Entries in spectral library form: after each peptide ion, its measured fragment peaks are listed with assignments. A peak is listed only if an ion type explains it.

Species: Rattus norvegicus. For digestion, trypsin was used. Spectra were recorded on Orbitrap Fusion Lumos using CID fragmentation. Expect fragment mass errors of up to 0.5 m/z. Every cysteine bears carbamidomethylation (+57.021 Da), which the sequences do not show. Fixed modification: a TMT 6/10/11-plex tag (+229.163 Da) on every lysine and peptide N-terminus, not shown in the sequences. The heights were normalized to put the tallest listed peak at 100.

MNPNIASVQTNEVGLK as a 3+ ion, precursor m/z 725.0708
376.3 66 y1
489.3 32 y2
519.9 26 b8-18(2+)
546.3 82 y3
559.3 13 y8(2+)
643.3 25 b10(2+) or y10-18(2+)
645.4 39 y4
765.0 100 b12(2+)
799.5 19 b5
801.5 21 y13(2+)
805.6 28 b13-18(2+)
814.5 71 b13(2+)
842.9 46 b14(2+)
870.3 23 b6
871.2 10 b6+i
888.5 13 y6
899.5 79 b15(2+)
939.5 12 b7-18
957.5 10 b7
989.5 12 y7
1056.6 37 b8
1184.6 11 b9
Match confidence: almost certain, 99%

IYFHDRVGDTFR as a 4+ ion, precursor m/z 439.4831
322.3 6 y2
343.2 8 b1
368.3 76 y9(3+)
417.5 21 y10(3+) or y7-17(2+)
423.5 51 y3
483.3 72 y8(2+)
506.3 43 b2
551.9 100 y9(2+)
625.3 10 y10(2+) or a3
653.4 35 b3
654.3 12 b3+i
Match confidence: almost certain, 99%

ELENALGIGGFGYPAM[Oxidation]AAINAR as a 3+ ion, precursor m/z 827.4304
473.2 71 y4
535.5 45 b8(2+)
576.2 25 y11(2+)
665.9 31 b11(2+)
678.2 38 y13(2+)
687.4 30 a4
694.3 95 b12(2+)
786.3 23 b5
791.8 97 y16(2+)
930.5 100 y9
1004.9 21 y20(2+) or b18(2+)
1061.3 27 b19(2+)
1069.7 42 b8
1070.6 22 b8+i
1093.5 22 y10
1150.7 22 y11
1550.7 30 b13
Match confidence: almost certain, 99%

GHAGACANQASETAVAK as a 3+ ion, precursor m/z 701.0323
376.2 19 y1
377.2 3 y1+i
447.3 46 y2
448.2 8 y2+i
484.9 2 b8(2+)
546.3 35 y3
547.3 8 y3+i
548.8 17 b9(2+)
584.3 16 b10(2+)
617.4 15 y4
618.5 6 y4+i
627.9 7 b11(2+)
683.4 14 b12-18(2+)
692.3 12 b12(2+)
718.4 10 y5
719.5 3 y5+i
734.0 19 b13-18(2+)
742.8 15 b13(2+)
769.5 49 b14-18(2+)
778.5 59 b14(2+)
828.2 100 b15(2+)
847.5 3 y6
848.3 1 y6+i
863.7 54 b16(2+)
916.5 2 y7-18
934.5 8 y7
935.4 4 y7+i
1005.5 3 y8
1006.6 2 y8+i
Match confidence: almost certain, 99%

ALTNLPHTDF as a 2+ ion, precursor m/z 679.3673
414.3 2 b2
488.8 29 b7(2+)
515.4 2 b3
519.2 5 y4
539.3 41 b8(2+)
587.8 12 b9-18(2+)
596.9 80 b9(2+)
598.2 14 y5-18
616.2 46 y5
617.3 2 y5+i
629.4 17 b4
670.4 100 precursor-18(2+)
714.4 8 a5
729.5 6 y6
742.5 86 b5
743.5 3 b5+i
839.5 5 b6
976.6 7 b7
Match confidence: almost certain, 99%

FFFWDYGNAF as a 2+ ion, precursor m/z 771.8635
391.1 19 y4-17
408.2 15 y4
554.2 27 y5-17
571.2 34 y5
669.2 19 y6-17
671.4 41 b3
672.4 14 b3+i
686.3 22 y6
763.0 100 precursor-18(2+)
857.5 63 b4
972.5 94 b5
1135.5 99 b6
1192.5 12 b7
1306.6 41 b8
Match confidence: almost certain, 99%